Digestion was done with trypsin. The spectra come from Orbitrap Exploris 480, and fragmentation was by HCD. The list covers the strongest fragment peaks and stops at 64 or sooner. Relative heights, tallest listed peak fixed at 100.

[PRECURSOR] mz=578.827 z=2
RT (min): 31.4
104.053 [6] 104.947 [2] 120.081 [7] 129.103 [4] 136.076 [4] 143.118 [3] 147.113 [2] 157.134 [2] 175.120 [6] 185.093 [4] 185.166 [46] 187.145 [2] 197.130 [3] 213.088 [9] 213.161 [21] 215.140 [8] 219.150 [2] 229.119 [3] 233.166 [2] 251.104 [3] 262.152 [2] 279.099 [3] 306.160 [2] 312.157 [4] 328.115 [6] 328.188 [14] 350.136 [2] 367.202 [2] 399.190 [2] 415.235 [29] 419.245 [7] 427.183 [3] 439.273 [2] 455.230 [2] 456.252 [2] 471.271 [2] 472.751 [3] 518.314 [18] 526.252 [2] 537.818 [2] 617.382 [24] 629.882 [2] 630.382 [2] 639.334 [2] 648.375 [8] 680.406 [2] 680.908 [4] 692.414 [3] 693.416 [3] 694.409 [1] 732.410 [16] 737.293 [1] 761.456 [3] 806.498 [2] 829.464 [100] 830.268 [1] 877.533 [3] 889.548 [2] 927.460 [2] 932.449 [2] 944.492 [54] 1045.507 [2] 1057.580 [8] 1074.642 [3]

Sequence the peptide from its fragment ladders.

Neutral precursor mass: 1155.639 Da, from m/z 578.827 at charge 2+.

y ladder from the C-terminus, baseline water + proton = 19.018:
y1 175.120: +156.102 = R
y2 306.160: +131.040 = M
y3 419.245: +113.085 = L/I
y4 518.314: +99.069 = V
y5 617.382: +99.068 = V
y6 732.410: +115.028 = D
y7 829.464: +97.054 = P
y8 944.492: +115.028 = D
y9 1057.580: +113.088 = L/I
What remains between the final y ion and the whole peptide (MH+)? 99.07 = V

b ions in order from the N-terminus, measured from a proton (1.007):
b2 213.161: +212.154 = possibly L/I + V
b3 328.188: +115.027 = D
b? 639.334: +311.146 = residues not identified by this step

The matched peptide is VLDPDVVLMR, calculated mass 1155.632 Da. The masses do not tell L from I, so that choice is not read from the ladders.

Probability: 99%
Assigned peaks:
- immonium M, 104.053
- y1, 175.120
- int DP-CO, 185.093
- a2, 185.166
- int DP, 213.088
- b2, 213.161
- int LD, 229.119
- y2, 306.160
- int PDV, 312.157
- int DPD, 328.115
- b3, 328.188
- y7++, 415.235
- y3, 419.245
- int DPDV, 427.183
- y8++, 472.751
- y4, 518.314
- y5, 617.382
- b6, 639.334
- y6, 732.410
- y7, 829.464
- y8-NH3, 927.460
- y8, 944.492
- y9, 1057.580
Probably co-isolated: ELMTAINAKIPALGYK (3+, m/z 578.33): y1 147.113, y6 648.375, y7 761.456, y8 889.548, y10 1074.642